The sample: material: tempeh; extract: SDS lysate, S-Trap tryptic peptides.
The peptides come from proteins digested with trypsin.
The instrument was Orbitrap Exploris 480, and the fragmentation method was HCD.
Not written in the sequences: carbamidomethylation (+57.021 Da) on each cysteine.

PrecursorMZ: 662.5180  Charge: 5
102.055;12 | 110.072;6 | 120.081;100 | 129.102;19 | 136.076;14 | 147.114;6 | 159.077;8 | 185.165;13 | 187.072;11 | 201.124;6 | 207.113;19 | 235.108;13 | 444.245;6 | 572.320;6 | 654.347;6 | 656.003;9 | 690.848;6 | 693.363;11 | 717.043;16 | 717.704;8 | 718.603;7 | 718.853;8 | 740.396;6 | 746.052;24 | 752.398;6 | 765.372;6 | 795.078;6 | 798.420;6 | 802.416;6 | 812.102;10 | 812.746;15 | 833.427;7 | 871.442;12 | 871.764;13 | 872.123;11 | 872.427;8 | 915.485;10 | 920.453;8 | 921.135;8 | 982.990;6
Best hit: FSGEEFDNFSALAEKLRSDYDFGHTLNAK - very likely
Mods: none
Mass error: +3.5 ppm
Cleavages seen: 11 of 28
Order not shown by the fragments: F1-S2, G3-E5, D7-N8, A13-D21, G23-A28
Peak annotations: 102.055 (E immonium) | 110.072 (H immonium) | 120.081 (F immonium) | 129.102 (y1-H2O) | 136.076 (Y immonium) | 147.114 (y1) | 159.077 (internal SA) | 187.072 (internal GE) | 201.124 (y2-NH3) | 207.113 (a2) | 235.108 (b2) | 444.245 (y8(2+)) | 693.363 (y18(3+)) | 717.043 (y19(3+)) | 740.396 (y7) | 746.052 (y20(3+)) | 795.078 (y21(3+)) | 871.442 (y23(3+)) | 920.453 (y24(3+)) | 982.990 (y17(2+))